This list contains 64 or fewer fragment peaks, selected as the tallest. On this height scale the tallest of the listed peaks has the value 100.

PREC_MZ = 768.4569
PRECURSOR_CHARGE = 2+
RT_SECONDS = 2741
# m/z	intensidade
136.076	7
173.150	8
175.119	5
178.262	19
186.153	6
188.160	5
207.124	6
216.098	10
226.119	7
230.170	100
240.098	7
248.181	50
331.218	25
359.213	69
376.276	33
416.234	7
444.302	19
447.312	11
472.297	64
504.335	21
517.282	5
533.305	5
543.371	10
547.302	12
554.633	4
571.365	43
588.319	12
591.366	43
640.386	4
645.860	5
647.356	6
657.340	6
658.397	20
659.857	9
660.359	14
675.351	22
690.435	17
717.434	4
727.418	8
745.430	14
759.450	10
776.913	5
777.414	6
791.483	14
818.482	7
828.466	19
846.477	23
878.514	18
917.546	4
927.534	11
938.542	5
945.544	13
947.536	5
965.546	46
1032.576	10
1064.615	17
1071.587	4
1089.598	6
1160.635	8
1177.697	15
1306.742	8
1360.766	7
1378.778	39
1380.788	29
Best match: (+229.16)-ELVSSTVSGAK(+229.16) 99%
Mods: a TMT 6/10/11-plex tag on the N-terminus and a TMT 6/10/11-plex tag on K11
Chemical formula: C61[13C]8H120N14[15N]2O22
Theoretical neutral mass: 1534.8972 Da
Bond coverage: 10 of 10
Neutral mass: 1534.899 Da
Fragment annotation: 230.170 (tag ion), 359.213 (b1), 472.297 (b2), 965.546 (y8), 571.365 (b3), 591.366 (y4), 376.276 (y1), 331.218 (a1), 846.477 (b6), 504.335 (y3), 658.397 (b4), 828.466 (b6-H2O), 444.302 (a2), 878.514 (y7), 1064.615 (y9), 690.435 (y5), 1177.697 (y10), 791.483 (y6), 745.430 (b5), 945.544 (b7), 447.312 (y2), 927.534 (b7-H2O), 1032.576 (b8), 216.098 (SGA internal), 543.371 (a3), 759.450 (prec-H2O^2), 1160.635 (b10), 727.418 (b5-H2O), 818.482 (a6), 1089.598 (b9), 947.536 (y8-H2O), 640.386 (b4-H2O), 1071.587 (b9-H2O), 717.434 (a5), 917.546 (a7)

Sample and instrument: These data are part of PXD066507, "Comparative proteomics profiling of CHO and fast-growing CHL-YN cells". Sample from Cricetulus griseus. Recorded for this sample: tmt channels: CHO-K1-IgG cells, CHL-YN-IgG cells, lung tissue (triplicates); fraction: 12. Peptides were generated by digestion with trypsin. How were the spectra acquired? On Orbitrap Fusion Lumos, using HCD.